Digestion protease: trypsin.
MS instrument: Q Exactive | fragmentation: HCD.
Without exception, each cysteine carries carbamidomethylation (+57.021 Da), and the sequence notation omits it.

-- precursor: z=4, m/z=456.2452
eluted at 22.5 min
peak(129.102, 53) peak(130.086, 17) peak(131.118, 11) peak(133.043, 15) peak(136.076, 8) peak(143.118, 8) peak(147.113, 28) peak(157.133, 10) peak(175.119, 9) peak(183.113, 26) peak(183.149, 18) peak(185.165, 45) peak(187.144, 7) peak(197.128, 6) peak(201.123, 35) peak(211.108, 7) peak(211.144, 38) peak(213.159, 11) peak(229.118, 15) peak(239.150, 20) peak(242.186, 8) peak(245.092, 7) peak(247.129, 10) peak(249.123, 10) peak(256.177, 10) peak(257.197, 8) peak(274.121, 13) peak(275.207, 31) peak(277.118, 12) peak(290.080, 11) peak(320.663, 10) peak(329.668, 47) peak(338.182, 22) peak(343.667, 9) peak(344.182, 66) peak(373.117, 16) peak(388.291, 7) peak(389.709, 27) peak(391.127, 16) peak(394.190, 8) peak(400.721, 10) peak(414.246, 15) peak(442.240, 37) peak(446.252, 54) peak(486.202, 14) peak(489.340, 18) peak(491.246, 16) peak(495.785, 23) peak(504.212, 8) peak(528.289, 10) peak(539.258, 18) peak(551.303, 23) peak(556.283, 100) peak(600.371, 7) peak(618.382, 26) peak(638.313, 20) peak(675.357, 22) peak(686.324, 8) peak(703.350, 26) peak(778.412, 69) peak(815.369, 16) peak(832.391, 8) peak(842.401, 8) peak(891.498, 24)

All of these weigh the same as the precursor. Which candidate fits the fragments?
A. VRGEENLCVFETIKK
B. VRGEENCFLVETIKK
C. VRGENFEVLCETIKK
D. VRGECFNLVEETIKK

C fits best. b and y ion matches: 7 for A, 7 for B, 15 for C and 7 for D.

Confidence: firm, 99%
Identified fragments: 147.113 = y1, 275.207 = y2, 388.291 = y3, 489.340 = y4, 618.382 = y5, 778.412 = y6, 389.709 = y6++, 891.498 = y7, 446.252 = y7++, 495.785 = y8++, 256.177 = b2, 442.240 = b4, 556.283 = b5, 703.350 = b6, 832.391 = b7, 129.102 = y1-H2O, 130.086 = y1-NH3, 257.197 = y2-H2O, 600.371 = y5-H2O, 551.303 = y9-H2O++, 239.150 = b2-NH3, 539.258 = b5-NH3, 686.324 = b6-NH3, 343.667 = b6-NH3++, 815.369 = b7-NH3, 414.246 = a4, 528.289 = a5, 675.357 = a6, 185.165 = VL-CO internal, 201.123 = EV-CO internal, 211.108 = EV-H2O internal, 213.159 = VL internal, 229.118 = EV internal, 242.186 = IK internal, 249.123 = FE-CO internal, 274.121 = LC internal, 277.118 = FE internal, 290.080 = CE internal, 344.182 = ETI internal, 373.117 = CET-H2O internal, 391.127 = CET internal, 504.212 = LCET internal, 133.043 = imm. C(cam)